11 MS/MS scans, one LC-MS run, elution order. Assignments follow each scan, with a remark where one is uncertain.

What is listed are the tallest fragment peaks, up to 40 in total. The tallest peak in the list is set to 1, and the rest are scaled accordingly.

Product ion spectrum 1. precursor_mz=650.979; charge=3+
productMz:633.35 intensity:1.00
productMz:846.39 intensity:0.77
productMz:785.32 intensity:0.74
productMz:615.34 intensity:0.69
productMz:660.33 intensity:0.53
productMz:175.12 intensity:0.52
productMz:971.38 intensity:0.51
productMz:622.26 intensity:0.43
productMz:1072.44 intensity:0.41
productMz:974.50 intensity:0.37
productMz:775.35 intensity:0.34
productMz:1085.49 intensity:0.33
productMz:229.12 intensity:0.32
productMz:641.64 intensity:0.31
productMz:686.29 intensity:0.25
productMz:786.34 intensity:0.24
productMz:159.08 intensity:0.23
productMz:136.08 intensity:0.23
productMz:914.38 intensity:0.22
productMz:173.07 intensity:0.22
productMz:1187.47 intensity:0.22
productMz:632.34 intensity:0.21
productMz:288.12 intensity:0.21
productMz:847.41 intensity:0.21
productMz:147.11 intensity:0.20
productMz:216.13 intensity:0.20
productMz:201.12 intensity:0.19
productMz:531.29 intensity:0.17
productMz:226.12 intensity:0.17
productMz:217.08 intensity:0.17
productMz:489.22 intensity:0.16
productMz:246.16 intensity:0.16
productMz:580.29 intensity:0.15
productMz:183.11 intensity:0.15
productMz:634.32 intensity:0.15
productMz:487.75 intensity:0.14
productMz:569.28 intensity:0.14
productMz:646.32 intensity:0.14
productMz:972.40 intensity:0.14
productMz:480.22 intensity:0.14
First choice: M[+15.9949]VQE[-18.0106]AEKYKAEDEVQR
Conf.: 0.45
Close rivals: M[+15.9949]VQEAE[-18.0106]KYKAEDEVQR, 0.45
The fragments leave the site open.
Peak annotations (first sequence): 136.08 (immonium Y); 175.12 (y(1)); 183.11 (b(2)-CH4SO); 480.22 (b(8)-H2O++); 487.75 (y(8)++); 489.22 (b(8)++); 531.29 (y(4)); 569.28 (y(9)++); 580.29 (b(10)-NH3++); 646.32 (y(5)); 686.29 (b(6)); 775.35 (y(6)); 846.39 (y(7)); 974.50 (y(8))

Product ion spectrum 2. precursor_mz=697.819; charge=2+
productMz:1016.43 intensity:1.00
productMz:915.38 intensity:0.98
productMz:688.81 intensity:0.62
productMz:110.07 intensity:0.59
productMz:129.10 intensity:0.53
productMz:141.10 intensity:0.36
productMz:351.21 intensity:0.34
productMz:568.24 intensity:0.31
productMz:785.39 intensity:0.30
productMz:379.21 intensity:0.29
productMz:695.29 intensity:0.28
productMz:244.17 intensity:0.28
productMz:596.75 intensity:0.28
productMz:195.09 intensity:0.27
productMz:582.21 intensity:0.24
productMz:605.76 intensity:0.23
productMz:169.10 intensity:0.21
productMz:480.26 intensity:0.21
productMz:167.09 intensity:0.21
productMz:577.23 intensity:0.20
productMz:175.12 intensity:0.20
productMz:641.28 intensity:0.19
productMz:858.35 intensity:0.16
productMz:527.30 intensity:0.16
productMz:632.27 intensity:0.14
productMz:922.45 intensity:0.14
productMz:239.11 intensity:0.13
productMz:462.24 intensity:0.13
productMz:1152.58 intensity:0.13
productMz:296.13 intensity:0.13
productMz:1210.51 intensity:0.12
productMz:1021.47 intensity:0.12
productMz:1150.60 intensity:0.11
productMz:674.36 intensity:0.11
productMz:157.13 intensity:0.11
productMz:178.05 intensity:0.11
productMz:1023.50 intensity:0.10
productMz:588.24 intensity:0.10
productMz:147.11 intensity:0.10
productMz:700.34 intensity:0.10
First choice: LAGHTGYLSC[+57.0215]C[+57.0215]R
Conf.: 0.99
Close rivals: none
Peak annotations: 110.07 (immonium H); 157.13 (a(2)); 167.09 (int. GH-CO); 175.12 (y(1)); 195.09 (int. GH); 239.11 (int. HT); 296.13 (int. GHT); 351.21 (a(4)); 379.21 (b(4)); 480.26 (b(5)); 568.24 (y(9)-H2O++); 582.21 (y(4)); 596.75 (y(10)-H2O++); 605.76 (y(10)++); 632.27 (y(11)-H2O++); 641.28 (y(11)++); 688.81 (prec-H2O++); 695.29 (y(5)); 700.34 (b(7)); 858.35 (y(6)); 915.38 (y(7)); 1016.43 (y(8)); 1210.51 (y(10))

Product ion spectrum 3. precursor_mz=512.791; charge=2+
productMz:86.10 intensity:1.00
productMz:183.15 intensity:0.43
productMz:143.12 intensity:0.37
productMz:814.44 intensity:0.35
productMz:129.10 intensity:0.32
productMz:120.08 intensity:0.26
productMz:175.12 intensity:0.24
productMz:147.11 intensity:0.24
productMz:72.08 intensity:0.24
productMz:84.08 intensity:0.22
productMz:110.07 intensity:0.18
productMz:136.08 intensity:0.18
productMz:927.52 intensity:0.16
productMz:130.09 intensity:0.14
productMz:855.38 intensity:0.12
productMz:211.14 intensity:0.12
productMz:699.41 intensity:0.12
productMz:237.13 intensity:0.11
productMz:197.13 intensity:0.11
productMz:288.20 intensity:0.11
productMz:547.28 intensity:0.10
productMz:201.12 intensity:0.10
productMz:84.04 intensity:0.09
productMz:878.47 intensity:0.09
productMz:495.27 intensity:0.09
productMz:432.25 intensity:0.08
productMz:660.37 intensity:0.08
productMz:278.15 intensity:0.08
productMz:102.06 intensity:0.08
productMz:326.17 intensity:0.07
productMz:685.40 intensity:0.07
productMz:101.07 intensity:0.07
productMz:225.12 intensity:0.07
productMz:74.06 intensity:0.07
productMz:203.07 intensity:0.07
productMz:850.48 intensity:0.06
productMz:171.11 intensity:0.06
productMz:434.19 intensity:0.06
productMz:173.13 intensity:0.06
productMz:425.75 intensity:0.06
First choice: PIDERGPIK
Conf.: 0.98
Close rivals: none
Peak annotations: 84.04 (immonium E-H2O); 84.08 (immonium K-NH3); 86.10 (immonium L/I); 102.06 (immonium E); 129.10 (y(1)-H2O); 130.09 (y(1)-NH3); 147.11 (y(1)); 183.15 (a(2)); 211.14 (b(2)); 326.17 (b(3)); 699.41 (y(6)); 814.44 (y(7)); 850.48 (a(8)); 878.47 (b(8)); 927.52 (y(8))

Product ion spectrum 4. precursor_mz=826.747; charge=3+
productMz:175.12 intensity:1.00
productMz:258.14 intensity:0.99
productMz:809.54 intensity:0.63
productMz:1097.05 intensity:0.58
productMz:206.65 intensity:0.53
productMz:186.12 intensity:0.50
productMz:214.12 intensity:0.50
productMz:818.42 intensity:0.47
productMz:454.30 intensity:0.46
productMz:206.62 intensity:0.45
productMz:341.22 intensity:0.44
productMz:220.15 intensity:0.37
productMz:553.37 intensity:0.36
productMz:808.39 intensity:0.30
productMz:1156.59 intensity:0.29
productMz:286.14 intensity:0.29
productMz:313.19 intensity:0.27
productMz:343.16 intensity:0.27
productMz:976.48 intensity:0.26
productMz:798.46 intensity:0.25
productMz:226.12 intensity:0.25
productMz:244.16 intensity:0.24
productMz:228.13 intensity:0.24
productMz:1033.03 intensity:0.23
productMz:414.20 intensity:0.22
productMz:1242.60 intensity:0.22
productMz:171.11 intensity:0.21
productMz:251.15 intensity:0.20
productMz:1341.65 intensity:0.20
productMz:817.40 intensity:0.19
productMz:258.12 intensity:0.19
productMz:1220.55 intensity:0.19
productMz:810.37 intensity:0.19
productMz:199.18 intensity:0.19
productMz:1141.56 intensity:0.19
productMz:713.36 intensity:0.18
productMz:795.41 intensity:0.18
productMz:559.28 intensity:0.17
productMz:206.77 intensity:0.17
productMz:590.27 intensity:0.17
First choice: [+57.0215]-DLGALAQVHAENGDIVEEEQKR
Conf.: 0.15
Close rivals: D[+57.0215]LGALAQVHAENGDIVEEEQKR, 0.15
The fragments leave the site open.
Peak annotations (first sequence): 175.12 (y(1)); 258.14 (a(2)); 286.14 (b(2)); 313.19 (int. LAQ); 343.16 (b(3)); 414.20 (b(4)); 818.42 (y(6)); 976.48 (y(17)++); 1033.03 (y(18)++); 1097.05 (y(20)++)

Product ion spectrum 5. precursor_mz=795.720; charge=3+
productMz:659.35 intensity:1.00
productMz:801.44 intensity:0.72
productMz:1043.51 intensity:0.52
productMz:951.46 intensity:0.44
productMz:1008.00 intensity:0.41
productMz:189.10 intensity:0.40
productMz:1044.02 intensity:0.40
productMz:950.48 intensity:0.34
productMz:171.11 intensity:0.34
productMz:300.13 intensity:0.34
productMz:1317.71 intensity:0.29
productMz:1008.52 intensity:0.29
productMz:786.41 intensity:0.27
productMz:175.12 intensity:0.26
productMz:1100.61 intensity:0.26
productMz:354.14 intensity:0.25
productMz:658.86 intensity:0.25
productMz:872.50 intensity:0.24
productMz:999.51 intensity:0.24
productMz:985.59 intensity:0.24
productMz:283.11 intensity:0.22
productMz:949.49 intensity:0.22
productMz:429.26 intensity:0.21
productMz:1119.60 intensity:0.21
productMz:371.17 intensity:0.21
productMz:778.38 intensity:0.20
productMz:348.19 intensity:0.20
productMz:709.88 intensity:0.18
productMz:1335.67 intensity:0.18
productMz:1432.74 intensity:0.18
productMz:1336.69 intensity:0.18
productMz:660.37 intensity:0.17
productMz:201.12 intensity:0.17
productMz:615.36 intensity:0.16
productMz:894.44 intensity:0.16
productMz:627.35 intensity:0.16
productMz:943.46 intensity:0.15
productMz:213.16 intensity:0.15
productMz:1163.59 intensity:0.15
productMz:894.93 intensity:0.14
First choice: [+57.0215]-NQALNTDNYGHDLASVQALQR
Conf.: 0.30
Close rivals: none
Peak annotations: 175.12 (y(1)); 283.11 (b(2)-NH3); 300.13 (b(2)); 354.14 (b(3)-NH3); 371.17 (b(3)); 615.36 (y(5)); 786.41 (y(14)++); 872.50 (y(8)); 894.44 (y(16)++); 951.46 (y(17)++); 985.59 (y(9)); 999.51 (y(18)-NH3++); 1008.00 (y(18)++); 1043.51 (y(19)++); 1100.61 (y(10))

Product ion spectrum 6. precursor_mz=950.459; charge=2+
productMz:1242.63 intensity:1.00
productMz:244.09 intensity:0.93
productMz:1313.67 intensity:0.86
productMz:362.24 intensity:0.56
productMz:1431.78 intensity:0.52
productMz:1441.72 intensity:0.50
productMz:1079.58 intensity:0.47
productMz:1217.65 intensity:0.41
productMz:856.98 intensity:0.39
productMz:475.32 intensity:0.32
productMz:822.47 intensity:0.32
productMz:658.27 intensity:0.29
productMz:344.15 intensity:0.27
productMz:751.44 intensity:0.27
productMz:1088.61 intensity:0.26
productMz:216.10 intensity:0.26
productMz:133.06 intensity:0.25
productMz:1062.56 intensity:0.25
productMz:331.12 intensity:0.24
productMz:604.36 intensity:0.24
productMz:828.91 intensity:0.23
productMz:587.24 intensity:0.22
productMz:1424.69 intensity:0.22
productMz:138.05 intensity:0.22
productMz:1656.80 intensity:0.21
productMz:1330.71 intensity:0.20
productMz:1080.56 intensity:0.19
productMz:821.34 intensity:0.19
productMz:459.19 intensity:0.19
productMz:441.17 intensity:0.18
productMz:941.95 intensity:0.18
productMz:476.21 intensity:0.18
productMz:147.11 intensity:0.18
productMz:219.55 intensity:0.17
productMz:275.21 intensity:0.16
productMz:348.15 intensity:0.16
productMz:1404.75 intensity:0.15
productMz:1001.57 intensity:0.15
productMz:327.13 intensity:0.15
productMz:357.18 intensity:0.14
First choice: DQSQQAYQEAFEISKK
Conf.: 0.99
Close rivals: none
Peak annotations: 147.11 (y(1)); 216.10 (a(2)); 244.09 (b(2)); 275.21 (y(2)); 331.12 (b(3)); 344.15 (int. QSQ); 348.15 (int. EAF); 362.24 (y(3)); 441.17 (b(4)-H2O); 459.19 (b(4)); 475.32 (y(4)); 587.24 (b(5)); 604.36 (y(5)); 658.27 (b(6)); 751.44 (y(6)); 821.34 (b(7)); 822.47 (y(7)); 828.91 (y(14)++); 941.95 (prec-NH3++); 1062.56 (y(9)-NH3); 1079.58 (y(9)); 1242.63 (y(10)); 1313.67 (y(11)); 1424.69 (y(12)-NH3); 1441.72 (y(12)); 1656.80 (y(14))

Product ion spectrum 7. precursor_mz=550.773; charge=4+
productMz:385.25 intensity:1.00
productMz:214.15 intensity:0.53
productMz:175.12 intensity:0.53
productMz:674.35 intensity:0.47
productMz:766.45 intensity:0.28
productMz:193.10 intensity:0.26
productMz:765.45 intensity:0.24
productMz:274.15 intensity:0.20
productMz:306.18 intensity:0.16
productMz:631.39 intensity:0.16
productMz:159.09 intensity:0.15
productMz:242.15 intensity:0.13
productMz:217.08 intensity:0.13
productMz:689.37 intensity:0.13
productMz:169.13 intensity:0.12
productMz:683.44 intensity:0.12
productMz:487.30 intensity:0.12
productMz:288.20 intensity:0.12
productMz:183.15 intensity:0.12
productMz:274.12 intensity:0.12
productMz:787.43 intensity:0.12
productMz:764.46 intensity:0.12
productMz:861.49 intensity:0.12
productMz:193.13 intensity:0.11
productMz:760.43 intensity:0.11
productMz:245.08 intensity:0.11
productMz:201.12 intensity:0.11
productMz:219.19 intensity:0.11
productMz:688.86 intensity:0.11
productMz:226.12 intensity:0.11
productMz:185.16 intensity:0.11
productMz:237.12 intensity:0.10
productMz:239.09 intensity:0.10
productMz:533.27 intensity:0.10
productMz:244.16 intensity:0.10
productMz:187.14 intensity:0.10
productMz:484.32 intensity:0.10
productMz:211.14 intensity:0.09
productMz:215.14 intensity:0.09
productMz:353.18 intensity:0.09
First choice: [+57.0215]-ALDEYYDKHFTEFVPLR
Conf.: 0.65
Close rivals: none
Peak annotations: 175.12 (y(1)); 183.15 (int. PL-CO); 193.13 (y(3)++); 211.14 (int. PL); 214.15 (a(2)); 217.08 (int. DE-CO); 242.15 (b(2)); 245.08 (int. DE); 288.20 (y(2)); 385.25 (y(3)); 484.32 (y(4)); 631.39 (y(5)); 760.43 (y(6)); 861.49 (y(7))

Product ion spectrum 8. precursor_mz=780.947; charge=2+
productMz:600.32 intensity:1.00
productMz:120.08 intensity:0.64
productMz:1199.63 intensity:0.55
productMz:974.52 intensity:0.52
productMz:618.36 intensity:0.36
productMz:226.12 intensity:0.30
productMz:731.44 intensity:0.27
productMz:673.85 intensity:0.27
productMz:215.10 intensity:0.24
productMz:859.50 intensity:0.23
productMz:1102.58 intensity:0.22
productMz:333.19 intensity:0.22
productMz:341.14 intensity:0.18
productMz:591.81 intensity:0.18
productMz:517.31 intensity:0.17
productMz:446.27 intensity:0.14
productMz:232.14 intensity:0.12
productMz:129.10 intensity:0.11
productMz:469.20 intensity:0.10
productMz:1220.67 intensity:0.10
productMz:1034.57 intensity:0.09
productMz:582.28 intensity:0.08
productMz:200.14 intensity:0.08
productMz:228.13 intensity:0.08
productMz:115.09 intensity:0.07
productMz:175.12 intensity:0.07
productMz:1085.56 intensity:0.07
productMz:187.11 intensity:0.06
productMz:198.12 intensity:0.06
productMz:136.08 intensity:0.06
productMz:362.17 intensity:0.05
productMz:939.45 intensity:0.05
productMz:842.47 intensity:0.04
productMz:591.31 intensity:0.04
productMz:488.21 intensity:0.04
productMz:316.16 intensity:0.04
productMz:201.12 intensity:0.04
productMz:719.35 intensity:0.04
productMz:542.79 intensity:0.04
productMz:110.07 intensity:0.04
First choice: NLLSVAYK[+57.0215]NVVGAR
Conf.: 0.35
Close rivals: none
Peak annotations: 136.08 (immonium Y); 175.12 (y(1)); 200.14 (a(2)); 228.13 (b(2)); 1034.57 (y(9)); 1220.67 (y(11))

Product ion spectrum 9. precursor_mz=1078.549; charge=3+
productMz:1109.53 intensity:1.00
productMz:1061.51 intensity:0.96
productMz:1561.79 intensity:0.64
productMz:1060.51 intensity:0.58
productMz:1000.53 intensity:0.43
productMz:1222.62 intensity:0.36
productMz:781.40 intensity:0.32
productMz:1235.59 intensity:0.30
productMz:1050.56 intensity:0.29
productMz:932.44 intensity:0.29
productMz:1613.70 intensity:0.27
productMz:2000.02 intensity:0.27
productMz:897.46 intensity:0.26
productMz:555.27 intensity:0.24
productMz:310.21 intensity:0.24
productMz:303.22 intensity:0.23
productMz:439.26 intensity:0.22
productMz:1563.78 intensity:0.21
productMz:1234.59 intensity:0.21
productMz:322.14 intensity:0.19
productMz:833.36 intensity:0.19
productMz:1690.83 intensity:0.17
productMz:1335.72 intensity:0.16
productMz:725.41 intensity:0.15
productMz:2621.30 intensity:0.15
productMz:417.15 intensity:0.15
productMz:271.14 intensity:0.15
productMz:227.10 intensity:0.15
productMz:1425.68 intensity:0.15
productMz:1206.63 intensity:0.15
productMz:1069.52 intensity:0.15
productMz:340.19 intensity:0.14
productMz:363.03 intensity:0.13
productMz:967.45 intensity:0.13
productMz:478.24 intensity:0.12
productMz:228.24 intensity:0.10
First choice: YASIC[+57.0215]QQNGIVPIVEPEILPDGDH[+57.0215]DLKR
Conf.: 0.25
Close rivals: YASIC[+57.0215]QQNGIVPIVEPEILPDGDHDLK[+57.0215]R, 0.10
The fragments leave the site open.
Peak annotations (first sequence): 227.10 (int. EP); 310.21 (int. IVP); 322.14 (b(3)); 340.19 (int. PEI); 417.15 (int. C[+57.0215]QQ); 439.26 (int. PIVE); 555.27 (y(9)++); 725.41 (y(5)); 781.40 (y(13)++); 833.36 (b(7)-H2O); 897.46 (y(7)); 1000.53 (y(17)++); 1109.53 (y(9)); 1222.62 (y(10)); 1234.59 (b(11)); 1235.59 (b(11) M+1); 1335.72 (y(11)); 1561.79 (y(13)); 1690.83 (y(14)); 2000.02 (y(17))

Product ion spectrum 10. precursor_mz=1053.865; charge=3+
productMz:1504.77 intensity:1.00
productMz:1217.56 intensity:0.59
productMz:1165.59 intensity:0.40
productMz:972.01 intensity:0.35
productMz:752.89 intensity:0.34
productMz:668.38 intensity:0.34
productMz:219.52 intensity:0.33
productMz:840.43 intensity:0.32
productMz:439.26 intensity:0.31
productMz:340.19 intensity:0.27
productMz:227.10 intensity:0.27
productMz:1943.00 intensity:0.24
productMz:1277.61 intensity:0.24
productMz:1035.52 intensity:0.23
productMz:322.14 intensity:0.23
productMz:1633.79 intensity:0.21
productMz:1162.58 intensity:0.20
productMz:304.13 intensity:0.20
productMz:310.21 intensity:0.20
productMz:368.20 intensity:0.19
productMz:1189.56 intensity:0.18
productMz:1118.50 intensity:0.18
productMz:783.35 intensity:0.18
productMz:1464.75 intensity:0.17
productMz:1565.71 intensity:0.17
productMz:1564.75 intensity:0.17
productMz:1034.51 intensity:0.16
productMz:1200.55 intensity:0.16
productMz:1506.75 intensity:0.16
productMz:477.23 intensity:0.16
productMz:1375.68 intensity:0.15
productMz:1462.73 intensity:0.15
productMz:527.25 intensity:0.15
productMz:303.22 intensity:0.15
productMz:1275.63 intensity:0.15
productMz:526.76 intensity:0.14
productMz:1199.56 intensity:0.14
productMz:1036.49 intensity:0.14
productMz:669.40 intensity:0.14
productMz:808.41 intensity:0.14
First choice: YASIC[+57.0215]QQN[-17.0265]GIVPIVEPEILPDGDHDLKR
Conf.: 0.20
Close rivals: YASIC[+57.0215]Q[-17.0265]QNGIVPIVEPEILPDGDHDLKR, 0.10; YASIC[+57.0215]QQ[-17.0265]NGIVPIVEPEILPDGDHDLKR, 0.10
The fragments leave the site open.
Peak annotations (first sequence): 227.10 (int. EP); 303.22 (y(2)); 304.13 (b(3)-H2O); 310.21 (int. IVP); 322.14 (b(3)); 340.19 (int. PEI); 439.26 (int. PIVE); 526.76 (y(9)++); 527.25 (y(9)++ M+1); 668.38 (y(5)); 752.89 (y(13)++); 808.41 (y(14)-H2O++); 840.43 (y(7)); 972.01 (y(17)++); 1034.51 (y(9)-H2O); 1118.50 (b(10)); 1165.59 (y(10)); 1189.56 (a(11)); 1199.56 (b(11)-H2O); 1200.55 (b(11)-NH3); 1217.56 (b(11)); 1504.77 (y(13)); 1633.79 (y(14)); 1943.00 (y(17))

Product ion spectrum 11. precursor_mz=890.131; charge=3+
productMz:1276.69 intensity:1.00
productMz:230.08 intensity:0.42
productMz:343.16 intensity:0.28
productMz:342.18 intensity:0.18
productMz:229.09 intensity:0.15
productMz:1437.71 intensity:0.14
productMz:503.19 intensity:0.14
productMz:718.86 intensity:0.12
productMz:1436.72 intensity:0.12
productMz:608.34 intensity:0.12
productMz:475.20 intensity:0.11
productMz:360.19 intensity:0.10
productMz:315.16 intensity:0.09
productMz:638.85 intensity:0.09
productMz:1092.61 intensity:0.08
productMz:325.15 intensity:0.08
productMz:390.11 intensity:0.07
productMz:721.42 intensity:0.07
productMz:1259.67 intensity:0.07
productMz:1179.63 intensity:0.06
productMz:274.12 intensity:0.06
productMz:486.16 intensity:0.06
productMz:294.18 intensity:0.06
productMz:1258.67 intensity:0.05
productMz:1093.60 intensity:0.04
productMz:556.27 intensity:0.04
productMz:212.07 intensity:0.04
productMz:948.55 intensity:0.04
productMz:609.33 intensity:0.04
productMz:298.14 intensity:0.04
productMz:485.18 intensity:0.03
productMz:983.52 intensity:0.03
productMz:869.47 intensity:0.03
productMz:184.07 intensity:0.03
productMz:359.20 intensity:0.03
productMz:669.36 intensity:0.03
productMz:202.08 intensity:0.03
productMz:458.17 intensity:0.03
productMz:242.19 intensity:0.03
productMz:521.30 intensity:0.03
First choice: not identified

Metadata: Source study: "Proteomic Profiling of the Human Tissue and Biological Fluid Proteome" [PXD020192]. Sample species: Homo sapiens. Conditions of this sample: material: frontal cortex; clinical group: normal. Digestion enzyme: trypsin. Mass spectrometer: Q Exactive HF. Fragmentation method: HCD.